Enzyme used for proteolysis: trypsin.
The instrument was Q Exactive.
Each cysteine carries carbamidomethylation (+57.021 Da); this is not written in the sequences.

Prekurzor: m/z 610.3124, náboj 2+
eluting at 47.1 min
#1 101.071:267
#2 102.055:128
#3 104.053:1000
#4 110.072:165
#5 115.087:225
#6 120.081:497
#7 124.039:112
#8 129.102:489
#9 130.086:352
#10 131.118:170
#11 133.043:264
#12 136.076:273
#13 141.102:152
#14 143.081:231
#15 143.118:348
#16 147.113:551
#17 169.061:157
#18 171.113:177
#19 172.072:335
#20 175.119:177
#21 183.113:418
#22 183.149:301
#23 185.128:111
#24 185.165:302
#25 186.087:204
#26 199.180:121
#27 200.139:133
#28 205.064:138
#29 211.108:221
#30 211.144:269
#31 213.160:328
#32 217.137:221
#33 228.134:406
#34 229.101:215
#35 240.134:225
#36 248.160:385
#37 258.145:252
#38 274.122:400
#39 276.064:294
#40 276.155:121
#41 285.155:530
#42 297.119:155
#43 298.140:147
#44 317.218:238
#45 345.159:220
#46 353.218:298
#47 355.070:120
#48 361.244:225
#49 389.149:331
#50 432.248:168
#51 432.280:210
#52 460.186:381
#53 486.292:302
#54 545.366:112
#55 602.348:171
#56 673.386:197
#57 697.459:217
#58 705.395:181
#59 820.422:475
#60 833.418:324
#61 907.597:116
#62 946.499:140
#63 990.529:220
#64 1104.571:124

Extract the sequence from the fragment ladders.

At charge 2+, a precursor m/z of 610.3124 gives a neutral mass of 1218.610 Da.

In the y series, reading runs from the C-terminus and begins at water plus a proton (19.018):
y1 147.113: +128.095 = K
y3 317.218: +170.105 = a gap that could be A + V, or G + L/I
y4 432.248: +115.030 = D
y6 602.348: +170.100 = a gap that could be A + V, or G + L/I
y7 673.386: +71.038 = A
y8 833.418: +160.032 = C(+57.02)
y9 946.499: +113.081 = L/I
Intact peptide (MH+) less the final y ion: 273.12 = a gap that could be C(+57.02) + L/I, or S + W

b-ion series, N-terminus onward, starting at 1.007 (a proton):
b2 143.081: +142.074 = possibly A + A
b3 274.122: +131.041 = M

Result: [142.074]MLCA[170.100]D[170.105]K, incomplete where a mass is shown. Read L as L or I.

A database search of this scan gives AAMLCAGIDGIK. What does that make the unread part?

The gap of 142.074 is AA, calculated 142.074.
The gap of 170.100 is GI, calculated 170.106.
The gap of 170.105 is GI, calculated 170.106.
Total: 1218.610 Da calculated, 1218.610 Da from the precursor.

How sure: near certain
What each peak is:
ion	m/z
immonium M	104.053
y1	147.113
y1-H2O	129.102
b3	274.122
y1-NH3	130.086
y8	833.418
immonium C(cam)	133.043
y3	317.218
b2	143.081
a2	115.087
int LCA	345.159
y7	673.386
y6	602.348
y4	432.248
y9	946.499